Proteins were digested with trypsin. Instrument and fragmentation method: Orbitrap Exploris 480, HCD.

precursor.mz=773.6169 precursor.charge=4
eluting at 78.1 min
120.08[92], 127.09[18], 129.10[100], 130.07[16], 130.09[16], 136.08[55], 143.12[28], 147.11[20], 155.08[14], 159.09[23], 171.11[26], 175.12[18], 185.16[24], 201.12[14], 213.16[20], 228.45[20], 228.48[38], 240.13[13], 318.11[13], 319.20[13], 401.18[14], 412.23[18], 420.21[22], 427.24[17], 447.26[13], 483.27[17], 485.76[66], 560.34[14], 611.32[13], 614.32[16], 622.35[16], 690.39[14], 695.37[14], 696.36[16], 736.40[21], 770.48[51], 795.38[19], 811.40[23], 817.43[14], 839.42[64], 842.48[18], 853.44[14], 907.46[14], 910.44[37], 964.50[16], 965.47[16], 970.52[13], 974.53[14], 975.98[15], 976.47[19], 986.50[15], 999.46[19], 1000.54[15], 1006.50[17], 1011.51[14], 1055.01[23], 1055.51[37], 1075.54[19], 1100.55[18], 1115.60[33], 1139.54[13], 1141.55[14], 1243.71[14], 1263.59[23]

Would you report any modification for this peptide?
No reportable modification.

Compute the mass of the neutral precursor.
3090.438 Da; that is (m/z − 1.00728) times 4.

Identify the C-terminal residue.
The residue is lysine (K).

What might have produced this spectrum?
GPSIQQAEMGAAMDALEKYNFPQMAHQK - high, 99%

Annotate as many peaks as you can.
immonium F 120.08, a2 127.09, y1-H2O 129.10, y1-NH3 130.09, immonium Y 136.08, y1 147.11, b2 155.08, internal EMG 318.11, y3 412.23, y7(2+) 420.21, y4 483.27, b6 611.32, y5 614.32, y11(2+) 696.36, b8 811.40, y7 839.42, y15(2+) 910.44, y16(2+) 975.98, y8 986.50, b10 999.46, y10 1263.59
Probable second peptide in the scan: VAIEHLDKISDSVLVDIKDTEPLIQTAK, 4+, precursor 773.43. Ions: b2 171.11, y3 319.20, y4 447.26, y5 560.34, y7 770.48, y10 1115.60